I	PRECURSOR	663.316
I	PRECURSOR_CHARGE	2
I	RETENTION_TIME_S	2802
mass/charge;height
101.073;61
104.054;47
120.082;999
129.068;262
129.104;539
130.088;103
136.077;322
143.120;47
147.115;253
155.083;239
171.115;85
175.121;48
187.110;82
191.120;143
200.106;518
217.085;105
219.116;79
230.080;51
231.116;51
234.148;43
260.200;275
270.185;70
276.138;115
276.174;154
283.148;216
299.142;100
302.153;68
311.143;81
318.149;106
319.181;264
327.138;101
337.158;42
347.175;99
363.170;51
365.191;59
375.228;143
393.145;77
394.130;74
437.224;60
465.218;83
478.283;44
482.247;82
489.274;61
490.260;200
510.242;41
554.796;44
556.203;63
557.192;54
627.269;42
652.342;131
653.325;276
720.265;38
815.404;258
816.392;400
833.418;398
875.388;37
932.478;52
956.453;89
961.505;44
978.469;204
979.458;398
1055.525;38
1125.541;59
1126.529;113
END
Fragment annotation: {"147.115": "y1", "260.200": "y2", "375.228": "y3", "490.260": "y4", "653.325": "y5", "816.392": "y6", "979.458": "y7", "1126.529": "y8", "129.068": "b2", "200.106": "b3", "347.175": "b4", "510.242": "b5", "129.104": "y1-H2O", "130.088": "y1-NH3", "101.073": "a2", "319.181": "a4", "482.247": "a5", "191.120": "internal-AF-CO", "219.116": "internal-AF", "276.138": "internal-GAF", "283.148": "internal-FY-CO", "299.142": "internal-YY-CO", "311.143": "internal-FY", "327.138": "internal-YY", "394.130": "internal-YN(+0.98)D", "557.192": "internal-YYN(+0.98)D", "120.082": "imm. F", "136.077": "imm. Y"}
Candidates, best first:
  AGAFYYYN(+0.98)DIK: 0.98
Formula: C64H84N12O19
Calculated mass: 1324.5976 Da
Backbone bonds with an ion: 9 of 10
Neutral mass: 1324.617 Da
Residues the ladder does not order: A1-G2

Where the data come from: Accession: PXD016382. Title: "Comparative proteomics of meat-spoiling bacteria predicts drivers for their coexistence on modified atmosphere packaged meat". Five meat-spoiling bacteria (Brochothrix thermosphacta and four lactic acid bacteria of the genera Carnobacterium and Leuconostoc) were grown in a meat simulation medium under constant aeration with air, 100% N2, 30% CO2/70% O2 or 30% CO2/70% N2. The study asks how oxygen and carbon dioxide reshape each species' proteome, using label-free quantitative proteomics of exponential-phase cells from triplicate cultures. Sample details: material: bacterial cells; medium: meat simulation medium; time: exponential growth phase. Enzyme: trypsin. Fragmentation was carried out by HCD, with Q Exactive HF-X as the instrument.